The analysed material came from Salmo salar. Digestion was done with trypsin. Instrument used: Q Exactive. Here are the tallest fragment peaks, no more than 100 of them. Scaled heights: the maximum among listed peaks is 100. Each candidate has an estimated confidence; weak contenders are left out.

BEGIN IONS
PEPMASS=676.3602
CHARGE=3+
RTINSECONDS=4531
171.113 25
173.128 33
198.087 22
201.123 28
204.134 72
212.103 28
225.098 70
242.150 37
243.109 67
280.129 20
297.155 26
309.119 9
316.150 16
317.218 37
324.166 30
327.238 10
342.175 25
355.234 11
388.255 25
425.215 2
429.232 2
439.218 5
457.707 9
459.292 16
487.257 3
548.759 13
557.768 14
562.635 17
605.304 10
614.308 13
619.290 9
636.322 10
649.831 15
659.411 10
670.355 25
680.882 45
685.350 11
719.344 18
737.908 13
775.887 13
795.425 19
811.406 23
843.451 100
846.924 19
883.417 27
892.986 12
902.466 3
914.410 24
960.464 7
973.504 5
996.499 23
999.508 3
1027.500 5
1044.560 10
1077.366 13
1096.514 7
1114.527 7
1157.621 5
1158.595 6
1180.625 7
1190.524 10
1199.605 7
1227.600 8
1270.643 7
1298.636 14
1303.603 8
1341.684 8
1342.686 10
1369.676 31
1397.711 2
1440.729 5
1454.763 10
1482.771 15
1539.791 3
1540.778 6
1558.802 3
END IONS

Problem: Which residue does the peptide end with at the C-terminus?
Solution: Residue: lysine (K).

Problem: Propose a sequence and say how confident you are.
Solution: QNVPNNPGRYDLSLAALGK, probability 99%

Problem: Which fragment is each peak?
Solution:
mz,ion
173.13,internal LS-CO
201.12,internal LS
204.13,y2
212.10,internal PN
225.10,b2-H2O
243.11,b2
316.15,internal DLS
317.22,y3
324.17,b3-H2O
342.18,b3
388.26,y4
425.22,internal NVPN
429.23,internal DLSL
459.29,y5
562.64,y16 3+
619.29,b11-H2O 2+
636.32,internal PNNPGR
659.41,y7
670.36,prec-H2O 3+
680.88,y13 2+
719.34,b13-H2O 2+
737.91,y14 2+
775.89,b14-H2O 2+
811.41,b15-H2O 2+
843.45,y16 2+
846.92,b16-H2O 2+
892.99,y17 2+
960.46,b9-NH3
Further peaks fit a co-eluting peptide: AVAILSTSFDQAK, charge 2, m/z 675.87; its peaks: b2 171.11, b3 242.15, b4 355.23, y8 883.42, y9 996.50, y11 1180.63